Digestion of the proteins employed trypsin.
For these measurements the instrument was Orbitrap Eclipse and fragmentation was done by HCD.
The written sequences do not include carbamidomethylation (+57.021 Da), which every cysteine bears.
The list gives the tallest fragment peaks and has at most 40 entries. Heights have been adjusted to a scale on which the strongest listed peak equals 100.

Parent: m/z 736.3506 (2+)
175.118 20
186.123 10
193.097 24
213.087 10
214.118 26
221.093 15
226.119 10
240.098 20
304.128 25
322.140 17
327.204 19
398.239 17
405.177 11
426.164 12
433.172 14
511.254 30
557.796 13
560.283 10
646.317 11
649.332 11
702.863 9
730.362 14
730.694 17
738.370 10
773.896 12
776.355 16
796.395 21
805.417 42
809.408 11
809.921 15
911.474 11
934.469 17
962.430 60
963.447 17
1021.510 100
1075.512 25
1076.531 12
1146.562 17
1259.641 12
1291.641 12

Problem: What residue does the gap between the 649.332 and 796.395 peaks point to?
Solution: Taking the difference yields 147.063, in agreement with phenylalanine (F), residue mass 147.068.

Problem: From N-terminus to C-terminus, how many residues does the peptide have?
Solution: Number of residues: 12.

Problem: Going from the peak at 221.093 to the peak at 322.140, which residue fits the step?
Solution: Between the peaks lies a gap of 101.047, matching threonine (T), for which the residue mass is 101.048.

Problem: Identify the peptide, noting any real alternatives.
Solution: GYTEPQFTELMR
How sure: firm, 99%
Also possible: none in contention

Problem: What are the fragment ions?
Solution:
175.118  y1
193.097  a2
221.093  b2
304.128  b3-H2O
322.140  b3
433.172  b4-H2O
511.254  y8^2+
649.332  y5
796.395  y6
1021.510  y8